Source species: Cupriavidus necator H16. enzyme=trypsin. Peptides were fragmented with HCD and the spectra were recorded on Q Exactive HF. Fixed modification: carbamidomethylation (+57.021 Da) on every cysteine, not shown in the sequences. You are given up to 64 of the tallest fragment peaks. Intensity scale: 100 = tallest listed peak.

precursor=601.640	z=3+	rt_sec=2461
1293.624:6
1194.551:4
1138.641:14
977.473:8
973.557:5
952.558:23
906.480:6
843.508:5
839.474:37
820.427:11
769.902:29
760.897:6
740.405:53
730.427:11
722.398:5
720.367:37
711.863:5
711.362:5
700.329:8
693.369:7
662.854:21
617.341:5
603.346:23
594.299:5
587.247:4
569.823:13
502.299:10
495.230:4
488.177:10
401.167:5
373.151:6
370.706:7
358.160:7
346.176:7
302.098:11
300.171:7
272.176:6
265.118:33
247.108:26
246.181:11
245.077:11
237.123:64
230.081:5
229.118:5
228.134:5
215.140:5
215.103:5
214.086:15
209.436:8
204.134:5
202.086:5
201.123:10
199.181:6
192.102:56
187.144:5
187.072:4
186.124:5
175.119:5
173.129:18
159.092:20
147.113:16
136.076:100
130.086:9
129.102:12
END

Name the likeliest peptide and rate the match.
{"YTVDGEWLVHTGAQVK": "confident"}

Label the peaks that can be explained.
- 129.102: y1-H2O
- 130.086: y1-NH3
- 136.076: imm(Y)
- 147.113: y1
- 159.092: imm(W)
- 173.129: TV-CO internal
- 187.072: GE internal
- 201.123: TV internal
- 215.103: VD internal
- 228.134: QV internal
- 237.123: a2
- 246.181: y2
- 247.108: b2-H2O
- 265.118: b2
- 272.176: WL-CO internal
- 300.171: WL internal
- 302.098: DGE internal
- 346.176: b3-H2O
- 370.706: y7++
- 373.151: GEW internal
- 401.167: VDGE internal
- 488.177: DGEW internal
- 502.299: y5
- 569.823: y10++
- 603.346: y6
- 662.854: y12++
- 711.362: y13-H2O++
- 711.863: y13-H2O++ isotope
- 720.367: y13++
- 722.398: y7-H2O
- 740.405: y7
- 760.897: y14-H2O++
- 769.902: y14++
- 820.427: y15++
- 839.474: y8
- 952.558: y9
- 1138.641: y10

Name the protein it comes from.
Beta protein (H16_A0011, Q0KFQ8), residues 320 to 335.